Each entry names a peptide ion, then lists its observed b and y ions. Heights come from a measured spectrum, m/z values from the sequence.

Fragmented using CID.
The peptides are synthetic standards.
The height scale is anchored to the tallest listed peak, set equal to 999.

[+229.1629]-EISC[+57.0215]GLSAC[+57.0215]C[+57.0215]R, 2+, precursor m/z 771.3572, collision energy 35
335.1496 80 y2
359.2128 649 b1
472.2969 360 b2
492.1964 10 y8^2
495.1802 120 y3
535.7125 20 y9^2
559.3289 210 b3
566.2173 170 y4
592.2545 40 y10^2
653.2494 649 y5
719.3596 300 b4
766.3334 60 y6
776.3810 200 b5
823.3549 300 y7
889.4651 579 b6
976.4971 370 b7
983.3856 350 y8
1047.5342 240 b8
1070.4176 999 y9
1183.5017 839 y10
1207.5648 190 b9
1367.5955 150 b10

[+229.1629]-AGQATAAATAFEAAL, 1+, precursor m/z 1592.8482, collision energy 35
486.2874 80 b3
557.3245 110 b4
658.3721 220 b5
729.4092 360 b6
800.4464 509 b7
871.4835 509 b8
972.5312 450 b9
1043.5682 400 b10
1190.6367 480 b11
1319.6793 999 b12
1390.7164 919 b13
1461.7535 849 b14

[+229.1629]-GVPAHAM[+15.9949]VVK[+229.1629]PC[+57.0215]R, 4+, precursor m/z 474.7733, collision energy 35
346.2081 699 b5^2
381.7266 350 b6^2
386.2601 150 b2
402.5614 50 y8^3
432.2024 100 y3
444.7680 200 y5^2
448.2477 500 y9^3
455.2443 200 b7^2
483.3128 50 b3
488.9636 350 b10^3
494.3022 250 y6^2
504.7785 150 b8^2
537.3005 150 y12^3
554.3500 999 b4
567.8199 500 y7^2
574.6580 50 b12^3
603.3384 949 y8^2
671.8679 50 y9^2
691.4089 100 b5

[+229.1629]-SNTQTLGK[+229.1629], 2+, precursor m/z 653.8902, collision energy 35
317.2022 154 b1
324.2181 102 y4^2
376.2757 794 y1
431.2452 307 b2
433.2972 999 y2
438.7712 26 y6^2
495.7927 128 y7^2
532.2928 615 b3
546.3813 819 y3
647.4290 743 y4
660.3514 205 b4
761.3991 589 b5
775.4875 333 y5
874.4832 512 b6
876.5352 333 y6
931.5046 410 b7
990.5781 307 y7

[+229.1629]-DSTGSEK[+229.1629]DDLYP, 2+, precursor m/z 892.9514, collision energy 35
345.1971 40 b1
432.2292 10 b2
533.2769 10 b3
582.3190 20 b7^2
590.2983 10 b4
639.8325 310 b8^2
677.3303 10 b5
697.3460 929 b9^2
753.8881 450 b10^2
806.3729 40 b6
835.4197 999 b11^2
979.5298 10 y6
1440.7056 30 y11

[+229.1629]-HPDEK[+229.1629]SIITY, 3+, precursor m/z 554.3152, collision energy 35
182.0812 81 y1
283.1288 272 y2
290.1581 30 b3^2
354.6794 10 b4^2
367.2291 121 b1
396.2129 61 y3
464.2819 71 b2
533.3083 141 b5^2
576.8243 111 b6^2
579.3088 20 b3
633.3663 545 b7^2
647.8582 182 y9^2
689.9084 999 b8^2
740.4322 131 b9^2
953.5869 50 y6

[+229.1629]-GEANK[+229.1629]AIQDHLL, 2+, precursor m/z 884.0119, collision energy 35
382.2449 50 y3
416.2343 30 b2
487.2714 10 b3
497.2718 10 y4
515.3083 20 b6^2
571.8503 80 b7^2
583.8584 20 y8^2
601.3143 20 b4
625.3304 30 y5
635.8796 60 b8^2
640.8798 40 y9^2
693.3931 999 b9^2
738.4145 20 y6
740.9197 50 y11^2
761.9225 869 b10^2
809.4516 80 y7
818.4646 719 b11^2
958.5722 30 b5
1029.6094 40 b6
1142.6934 70 b7
1166.7095 10 y8
1270.7520 30 b8
1351.7896 20 y10
1385.7789 120 b9

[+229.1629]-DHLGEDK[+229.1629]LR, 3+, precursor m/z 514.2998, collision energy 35
175.1190 170 y1
241.6317 10 b2^2
288.2030 80 y2
298.1737 10 b3^2
323.2341 380 y3^2
326.6844 30 b4^2
345.1971 599 b1
380.7476 250 y4^2
391.2057 50 b5^2
445.2689 50 y5^2
448.7192 80 b6^2
473.7796 250 y6^2
482.2561 410 b2
530.3217 120 y7^2
595.3401 90 b3
598.8511 999 y8^2
627.3481 280 b7^2
645.4609 50 y3
652.3616 50 b4
683.8902 539 b8^2
760.4879 10 y4
781.4042 110 b5
896.4312 150 b6
946.5519 20 y6
1059.6360 10 y7

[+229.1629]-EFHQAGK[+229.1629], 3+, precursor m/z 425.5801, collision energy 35
217.1522 60 y2^2
252.6708 10 y3^2
316.7001 50 y4^2
322.1737 110 b3^2
359.2128 100 b1
376.2757 120 y1
385.2296 50 y5^2
386.2030 999 b4^2
433.2972 400 y2
450.2323 80 b6^2
458.7637 60 y6^2
504.3343 519 y3
506.2812 100 b2
632.3929 70 y4
643.3401 390 b3